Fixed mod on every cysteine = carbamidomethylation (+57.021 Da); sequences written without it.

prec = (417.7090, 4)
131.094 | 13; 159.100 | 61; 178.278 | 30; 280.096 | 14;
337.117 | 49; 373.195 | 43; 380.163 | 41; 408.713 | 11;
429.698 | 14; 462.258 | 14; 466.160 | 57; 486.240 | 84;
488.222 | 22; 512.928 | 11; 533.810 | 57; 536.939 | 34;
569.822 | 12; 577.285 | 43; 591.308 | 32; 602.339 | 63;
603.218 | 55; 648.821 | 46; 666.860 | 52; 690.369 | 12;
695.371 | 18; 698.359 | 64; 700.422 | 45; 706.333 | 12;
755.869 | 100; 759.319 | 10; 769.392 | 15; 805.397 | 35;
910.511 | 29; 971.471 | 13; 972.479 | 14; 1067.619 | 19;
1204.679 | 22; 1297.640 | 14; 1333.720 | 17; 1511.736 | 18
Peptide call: DM(ox)GEHRVILPDDVR (confidence 99%)
Mods: oxidation on M2
Monoisotopic mass: 1666.8097 Da
Mass error: -1.7 ppm
Matched intensity: 78%
Cleavages seen: 12 of 13
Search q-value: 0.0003
Protein match: Rab-like protein 6 (Rabl6, Q5U3K5)
Residues: 179-192
Measured neutral mass: 1666.807 Da
Peaks accounted for: 159.100 z1+, 280.096 c2+, 337.117 c3+, 373.195 z3+, 380.163 c6++, 429.698 c7++, 466.160 c4+, 486.240 c8++, 488.222 z4+, 512.928 z13+++, 533.810 z9++, 591.308 c10++, 602.339 z10++, 603.218 c5+, 648.821 c11++, 666.860 z11++, 695.371 z12++, 698.359 z6+, 706.333 c12++, 755.869 c13++, 759.319 c6+, 910.511 z8+, 971.471 c8+, 972.479 c8+ iso1, 1067.619 z9+H+, 1204.679 z10+H+, 1333.720 z11+H+

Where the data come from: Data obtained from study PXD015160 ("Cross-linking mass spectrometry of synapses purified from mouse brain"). Species sampled: Mus musculus. Sample conditions: material: hippocampal synaptosomes; treatment: DSSO cross-linking. The peptides come from proteins digested with trypsin. The instrument was LTQ Orbitrap, and the fragmentation method was ETD.